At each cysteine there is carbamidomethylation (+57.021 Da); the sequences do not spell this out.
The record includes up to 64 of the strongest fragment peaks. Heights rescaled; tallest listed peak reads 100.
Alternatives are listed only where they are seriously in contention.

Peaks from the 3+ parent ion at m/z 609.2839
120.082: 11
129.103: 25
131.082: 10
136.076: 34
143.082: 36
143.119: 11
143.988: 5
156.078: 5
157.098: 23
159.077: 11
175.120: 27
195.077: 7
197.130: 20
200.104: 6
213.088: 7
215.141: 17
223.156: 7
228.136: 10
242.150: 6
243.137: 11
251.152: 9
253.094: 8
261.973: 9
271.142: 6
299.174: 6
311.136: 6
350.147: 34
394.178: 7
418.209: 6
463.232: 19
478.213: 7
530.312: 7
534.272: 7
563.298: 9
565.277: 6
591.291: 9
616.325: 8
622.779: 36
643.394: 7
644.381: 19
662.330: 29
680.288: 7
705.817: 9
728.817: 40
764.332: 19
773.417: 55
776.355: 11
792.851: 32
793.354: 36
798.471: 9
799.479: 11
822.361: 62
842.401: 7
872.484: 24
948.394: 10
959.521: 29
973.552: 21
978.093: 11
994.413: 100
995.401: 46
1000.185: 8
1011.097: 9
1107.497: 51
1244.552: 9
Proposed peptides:
- AAVGAPDHLGDCPFS[Formyl]QR	highly likely
Formula: C77H116N24O26S; Theoretical neutral mass: 1824.8213 Da; Share of listed intensity explained: 57%; Cleavages seen: 13 of 16; Organism: Arabidopsis thaliana; Order taken from the database: G10-D11, S15-Q16
Labelled peaks: {"Imm-F": 120.08, "internal-VG-CO": 129.10, "b2": 143.08, "internal-VG": 157.10, "y1": 175.12, "internal-PD": 213.09, "internal-HL-CO": 223.16, "internal-AVG": 228.14, "b3": 242.15, "internal-HL": 251.15, "internal-DH": 253.09, "b4": 299.17, "internal-PDH": 350.15, "y3": 418.21, "internal-PDHL": 463.23, "y4": 565.28, "y10 2+": 622.78, "y5": 662.33, "y11 2+": 680.29, "y12 2+": 728.82, "y13 2+": 764.33, "y14 2+": 792.85, "y14 2+ isotope": 793.35, "y6": 822.36, "y8": 994.41, "y9": 1107.50, "y10": 1244.55}

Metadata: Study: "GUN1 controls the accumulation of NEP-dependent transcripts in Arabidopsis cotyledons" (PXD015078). The specimen is from Arabidopsis thaliana. Recorded for this sample: strain: Col-0; genotype: wild type; material: seedlings (cotyledons); treatment: lincomycin; time: 6 days after sowing; extract: soluble protein fraction. Enzyme used for proteolysis: trypsin. The spectra were recorded on Q Exactive.